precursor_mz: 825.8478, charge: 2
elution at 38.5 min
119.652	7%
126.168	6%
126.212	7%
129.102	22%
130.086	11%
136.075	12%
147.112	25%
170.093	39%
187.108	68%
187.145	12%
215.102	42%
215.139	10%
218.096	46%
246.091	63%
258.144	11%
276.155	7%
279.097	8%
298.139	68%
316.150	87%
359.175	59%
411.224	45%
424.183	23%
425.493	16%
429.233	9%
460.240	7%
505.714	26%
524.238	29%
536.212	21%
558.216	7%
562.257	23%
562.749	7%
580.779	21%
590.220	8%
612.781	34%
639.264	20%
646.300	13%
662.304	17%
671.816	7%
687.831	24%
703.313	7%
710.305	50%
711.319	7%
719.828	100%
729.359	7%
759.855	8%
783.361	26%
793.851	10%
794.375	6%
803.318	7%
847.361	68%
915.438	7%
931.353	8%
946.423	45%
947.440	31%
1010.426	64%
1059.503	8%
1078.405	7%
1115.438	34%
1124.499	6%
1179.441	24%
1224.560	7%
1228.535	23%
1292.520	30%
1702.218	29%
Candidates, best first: {"NMLLTM(ox)EHEC(cam)NDK": "99%"}
Precursor error: -2.3 ppm; Matched intensity: 24%; Cleavages seen: 7 of 12; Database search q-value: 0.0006; Organism: Drosophila melanogaster
Annotated peaks:
ion	m/z
y1	147.112
y4	536.212
y7	931.353
y8	1078.405
y9	1179.441
y9^2+	590.220
y10	1292.520
y11^2+	703.313
b2	246.091
b3	359.175
y1-H2O	129.102
y1-NH3	130.086
y9-CH4SO	1115.438
a2	218.096
precursor-CH4SO^2+	793.851

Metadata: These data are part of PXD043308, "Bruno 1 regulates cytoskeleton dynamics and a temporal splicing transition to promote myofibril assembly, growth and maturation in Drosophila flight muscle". The sample comes from Drosophila melanogaster. Conditions of this sample: material: flight muscle. Proteins were proteolysed with trypsin. The measurements used Q Exactive HF as the mass spectrometer and HCD for fragmentation.